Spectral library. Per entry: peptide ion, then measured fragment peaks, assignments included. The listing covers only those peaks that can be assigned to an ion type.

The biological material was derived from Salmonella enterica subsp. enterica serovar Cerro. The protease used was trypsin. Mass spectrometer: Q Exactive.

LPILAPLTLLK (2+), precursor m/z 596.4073
84.081,3 = imm K-NH3
86.097,56 = imm L/I
129.102,8 = y1-H2O
130.086,4 = y1-NH3
147.112,7 = y1
183.149,100 = a2
199.181,7 = internal-IL-CO
211.144,81 = b2
227.175,3 = internal-IL
260.197,6 = y2
282.180,3 = internal-LAP
294.180,8 = internal-PLT-H2O
312.192,7 = internal-PLT
324.228,27 = b3
373.280,3 = y3
383.228,3 = internal-APLT
395.265,13 = internal-PILA
425.276,10 = internal-PLTL
437.311,2 = b4
474.330,9 = y4
508.352,3 = b5
538.359,7 = internal-PLTLL
539.865,7 = y10^2+
684.464,43 = y6
755.501,28 = y7
868.586,43 = y8
981.672,15 = y9
How sure: 0.99

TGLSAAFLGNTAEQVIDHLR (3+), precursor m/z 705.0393
159.077,52 = b2
175.119,35 = y1
191.118,21 = internal-AF-CO
201.123,21 = internal-LS
219.113,19 = internal-AF
230.113,36 = internal-SAA
233.165,25 = internal-FL-CO
254.150,16 = b3-H2O
261.159,16 = internal-FL
272.160,31 = b3
288.203,17 = y2
341.182,16 = b4-H2O
377.181,20 = internal-SAAF
425.262,100 = y3
540.289,51 = y4
653.372,66 = y5
676.848,37 = y12^2+
733.392,28 = y13^2+
752.443,51 = y6
806.928,17 = y14^2+
807.427,26 = y14^2+ 13C
842.444,18 = y15^2+
863.473,14 = y7-NH3
880.501,46 = y7
1009.542,67 = y8
1080.579,64 = y9
1181.627,37 = y10
1295.672,17 = y11
1335.660,18 = y12-NH3
1352.688,74 = y12
1465.775,16 = y13
1466.782,20 = y13 13C
How sure: 0.99

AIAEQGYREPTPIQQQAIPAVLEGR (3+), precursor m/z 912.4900
201.087,7 = internal-AE
211.143,9 = internal-PI
232.141,12 = y2
256.167,9 = b3
257.124,9 = internal-QQ
268.165,8 = internal-PAV
339.203,11 = internal-PIQ
573.334,7 = y5
646.364,7 = y12-H2O^2+
741.425,100 = y7
854.510,24 = y8
889.453,6 = b8
925.549,33 = y9
1018.494,11 = b9
1053.604,20 = y10
1112.110,10 = y20^2+
1164.633,6 = y11-NH3
1181.665,17 = y11
1309.728,7 = y12
1398.744,13 = a13
1426.725,17 = b13
How sure: 0.99

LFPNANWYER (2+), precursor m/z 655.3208
120.081,100 = imm F
136.076,31 = imm Y
158.092,6 = y1-NH3
159.091,27 = imm W
175.119,46 = y1
184.108,15 = internal-PN-CO
186.087,14 = internal-NA
212.103,48 = internal-PN
233.165,69 = a2
261.160,11 = b2
283.140,18 = internal-PNA
467.226,19 = y3
516.730,22 = y8-NH3^2+
525.243,57 = y8^2+
653.301,19 = y4
767.346,30 = y5
838.384,45 = y6
935.398,10 = y7-NH3
952.421,53 = y7
1049.479,87 = y8
How sure: 0.99